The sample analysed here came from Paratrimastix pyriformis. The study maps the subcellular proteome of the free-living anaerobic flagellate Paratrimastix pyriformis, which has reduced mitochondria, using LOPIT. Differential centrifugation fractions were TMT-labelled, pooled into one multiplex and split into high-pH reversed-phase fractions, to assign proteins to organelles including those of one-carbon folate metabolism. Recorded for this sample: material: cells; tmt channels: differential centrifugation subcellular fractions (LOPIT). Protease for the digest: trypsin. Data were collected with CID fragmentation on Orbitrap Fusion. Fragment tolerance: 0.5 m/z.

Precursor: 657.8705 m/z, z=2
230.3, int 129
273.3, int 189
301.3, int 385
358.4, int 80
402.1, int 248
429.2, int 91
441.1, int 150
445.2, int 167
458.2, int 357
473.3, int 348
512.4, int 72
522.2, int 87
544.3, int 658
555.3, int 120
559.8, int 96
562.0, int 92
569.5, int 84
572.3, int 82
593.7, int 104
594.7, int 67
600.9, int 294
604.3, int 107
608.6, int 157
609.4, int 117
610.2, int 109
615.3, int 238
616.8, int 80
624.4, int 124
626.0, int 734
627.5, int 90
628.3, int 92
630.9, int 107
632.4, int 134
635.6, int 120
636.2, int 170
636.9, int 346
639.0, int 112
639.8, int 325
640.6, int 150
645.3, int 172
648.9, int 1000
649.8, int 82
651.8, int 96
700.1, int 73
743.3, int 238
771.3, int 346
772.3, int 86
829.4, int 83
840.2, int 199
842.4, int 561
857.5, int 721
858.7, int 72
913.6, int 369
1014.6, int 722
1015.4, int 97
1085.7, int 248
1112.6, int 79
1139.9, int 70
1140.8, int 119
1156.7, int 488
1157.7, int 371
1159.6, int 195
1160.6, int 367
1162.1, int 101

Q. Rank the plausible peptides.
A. (+229.16)-ATAAAQNPSVR
How sure: 0.99

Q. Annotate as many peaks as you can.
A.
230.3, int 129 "unknown"
273.3, int 189 "unknown"
301.3, int 385 "b1"
358.4, int 80 "unknown"
402.1, int 248 "b2"
429.2, int 91 "unknown"
441.1, int 150 "unknown"
445.2, int 167 "a3"
458.2, int 357 "y4"
473.3, int 348 "b3"
512.4, int 72 "unknown"
522.2, int 87 "unknown"
544.3, int 658 "b4"
555.3, int 120 "y5-NH3"
559.8, int 96 "unknown"
562.0, int 92 "unknown"
569.5, int 84 "unknown"
572.3, int 82 "y5"
593.7, int 104 "unknown"
594.7, int 67 "unknown"
600.9, int 294 "unknown"
604.3, int 107 "unknown"
608.6, int 157 "unknown"
609.4, int 117 "unknown"
610.2, int 109 "unknown"
615.3, int 238 "b5"
616.8, int 80 "unknown"
624.4, int 124 "unknown"
626.0, int 734 "unknown"
627.5, int 90 "unknown"
628.3, int 92 "unknown"
630.9, int 107 "unknown"
632.4, int 134 "unknown"
635.6, int 120 "unknown"
636.2, int 170 "unknown"
636.9, int 346 "unknown"
639.0, int 112 "unknown"
639.8, int 325 "unknown"
640.6, int 150 "unknown"
645.3, int 172 "unknown"
648.9, int 1000 "precursor-H2O++"
649.8, int 82 "unknown"
651.8, int 96 "unknown"
700.1, int 73 "unknown"
743.3, int 238 "b6"
771.3, int 346 "y7"
772.3, int 86 "y7 M+1"
829.4, int 83 "a7"
840.2, int 199 "unknown"
842.4, int 561 "y8"
857.5, int 721 "b7"
858.7, int 72 "unknown"
913.6, int 369 "y9"
1014.6, int 722 "y10"
1015.4, int 97 "y10 M+1"
1085.7, int 248 "unknown"
1112.6, int 79 "a10"
1139.9, int 70 "unknown"
1140.8, int 119 "unknown"
1156.7, int 488 "unknown"
1157.7, int 371 "unknown"
1159.6, int 195 "unknown"
1160.6, int 367 "unknown"
1162.1, int 101 "unknown"